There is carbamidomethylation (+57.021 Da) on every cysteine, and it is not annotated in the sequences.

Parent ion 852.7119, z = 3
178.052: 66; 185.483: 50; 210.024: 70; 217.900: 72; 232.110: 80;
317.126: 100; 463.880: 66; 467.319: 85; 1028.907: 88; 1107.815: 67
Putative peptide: RDSCGGGAFETQENWERLSDGGK (confidence 0.60) or something unlisted (confidence 0.40)
Labelled peaks: 317.126 b6^2; 232.110 y5^2

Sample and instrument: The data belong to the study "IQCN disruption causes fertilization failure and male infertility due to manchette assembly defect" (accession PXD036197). Biological source: Mus musculus. Recorded for this sample: strain: C57BL/6J; material: testis; time: 8 weeks of age; extract: calmodulin immunoprecipitation eluate. Proteolysis was carried out with trypsin. The instrument used was Q Exactive HF. Note that fragments of known charge are reported as if singly charged.